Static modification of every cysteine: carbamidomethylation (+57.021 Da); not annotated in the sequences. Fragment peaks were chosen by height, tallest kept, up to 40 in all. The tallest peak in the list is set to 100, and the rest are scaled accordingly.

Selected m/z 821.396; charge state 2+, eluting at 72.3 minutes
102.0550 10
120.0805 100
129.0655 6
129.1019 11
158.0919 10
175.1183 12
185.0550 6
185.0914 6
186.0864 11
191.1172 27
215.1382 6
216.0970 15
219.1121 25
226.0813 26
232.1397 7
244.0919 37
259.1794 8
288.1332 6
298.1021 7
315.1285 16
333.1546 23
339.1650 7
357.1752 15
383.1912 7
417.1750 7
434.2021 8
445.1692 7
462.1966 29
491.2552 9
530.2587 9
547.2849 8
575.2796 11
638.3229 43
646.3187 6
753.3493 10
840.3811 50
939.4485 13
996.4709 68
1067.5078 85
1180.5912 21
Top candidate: FANEIAGVSDFGTTGR
Confidence: 99%
Modifications: none
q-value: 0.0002
From protein: NADH-ubiquinone oxidoreductase 75 kDa subunit, mitochondrial (Bma-nuo-5, A0A0K0JNQ8)
Measured neutral mass: 1640.777 Da
Labelled peaks: 102.0550 Imm-E, 120.0805 Imm-F, 129.0655 int. AG, 158.0919 y1-17, 175.1183 y1, 186.0864 int. AN, 191.1172 a2, 216.0970 int. NE-28, 219.1121 b2, 226.0813 int. NE-18, 232.1397 y2, 244.0919 int. NE, 315.1285 int. ANE, 333.1546 b3, 339.1650 int. NEI-18, 357.1752 int. NEI, 434.2021 a4, 445.1692 b4-17, 462.1966 b4, 491.2552 y5, 547.2849 a5, 575.2796 b5, 638.3229 y6, 646.3187 b6, 753.3493 y7, 840.3811 y8, 939.4485 y9, 996.4709 y10, 1067.5078 y11, 1180.5912 y12

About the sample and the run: Sample species: Brugia malayi. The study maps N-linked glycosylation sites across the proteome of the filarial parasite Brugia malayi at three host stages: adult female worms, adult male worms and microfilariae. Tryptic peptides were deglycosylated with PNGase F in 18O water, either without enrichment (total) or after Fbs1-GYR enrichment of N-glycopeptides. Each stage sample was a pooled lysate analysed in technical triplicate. The sample: material: microfilariae; time: microfilariae; treatment: PNGase F deglycosylation in 18O water; extract: total tryptic peptides (no enrichment). Protein cleavage by trypsin. Fragmentation: HCD; instrument: Q Exactive.